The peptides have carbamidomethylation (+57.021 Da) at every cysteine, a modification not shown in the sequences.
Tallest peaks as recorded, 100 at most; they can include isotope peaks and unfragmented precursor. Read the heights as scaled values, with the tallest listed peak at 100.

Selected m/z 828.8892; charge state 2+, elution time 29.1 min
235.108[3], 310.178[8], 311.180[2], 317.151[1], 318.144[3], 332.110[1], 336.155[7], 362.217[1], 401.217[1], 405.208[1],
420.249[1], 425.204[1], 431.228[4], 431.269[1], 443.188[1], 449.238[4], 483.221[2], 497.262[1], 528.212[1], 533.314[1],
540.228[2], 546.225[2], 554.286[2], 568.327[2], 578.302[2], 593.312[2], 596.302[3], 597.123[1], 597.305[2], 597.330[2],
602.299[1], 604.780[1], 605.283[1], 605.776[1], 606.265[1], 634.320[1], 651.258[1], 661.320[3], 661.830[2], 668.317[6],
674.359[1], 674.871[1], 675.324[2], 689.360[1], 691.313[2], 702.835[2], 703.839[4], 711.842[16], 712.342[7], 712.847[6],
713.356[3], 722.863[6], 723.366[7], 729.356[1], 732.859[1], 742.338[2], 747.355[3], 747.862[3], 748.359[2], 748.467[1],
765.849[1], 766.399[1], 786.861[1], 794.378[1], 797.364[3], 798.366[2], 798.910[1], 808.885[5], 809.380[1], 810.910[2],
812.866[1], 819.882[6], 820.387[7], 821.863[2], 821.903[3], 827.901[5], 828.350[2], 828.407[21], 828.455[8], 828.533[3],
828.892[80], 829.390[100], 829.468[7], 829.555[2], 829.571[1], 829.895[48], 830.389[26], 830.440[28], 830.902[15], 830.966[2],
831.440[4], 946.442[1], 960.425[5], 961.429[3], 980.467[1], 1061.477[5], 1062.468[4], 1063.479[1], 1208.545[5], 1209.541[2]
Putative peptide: YATLFTYEKDDYK
Reliability: 99%
Mods: none
Chemical formula: C78H109N15O25
Mass error: -4.9 ppm
Cleavages seen: 11 of 12
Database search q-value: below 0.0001
From protein: Peptidoglycan hydrolase (NU08_1228, A0A444W112)
Measured neutral mass: 1655.764 Da
Fragment ions:
- 829.390: parent^2 M+1
- 828.892: parent^2
- 711.842: y11^2
- 310.178: y2
- 336.155: b3
- 712.342: y11^2 M+1
- 820.387: parent-17^2
- 712.847: y11^2 M+2
- 819.882: parent-18^2
- 668.317: y5
- 960.425: y7
- 1208.545: y9
- 1061.477: y8
- 431.228: b4-18
- 449.238: b4
- 661.320: y10^2
- 961.429: y7 M+1
- 596.302: b5
- 747.355: y12^2
- 318.144: b3-18
- 747.862: y12^2 M+1
- 797.364: y6
- 235.108: b2
- 748.359: y12^2 M+2
- 1209.541: y9 M+1
- 540.228: y4
- 798.366: y6 M+1
- 702.835: y11-18^2
- 311.180: y2 M+1
- 578.302: b5-18
- 597.305: b5 M+1
- 604.780: y9^2
- 605.283: y9^2 M+1
- 425.204: y3

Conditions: Species sampled: Flavobacterium sp. F52. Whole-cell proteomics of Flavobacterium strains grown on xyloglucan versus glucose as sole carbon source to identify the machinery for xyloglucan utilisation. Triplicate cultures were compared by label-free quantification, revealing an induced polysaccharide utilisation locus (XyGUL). The sample: strain: DSM2064 (UW101); material: whole cells; medium: minimal A medium with xyloglucan. Peptides were generated by digestion with trypsin. Spectra were acquired on Orbitrap Fusion.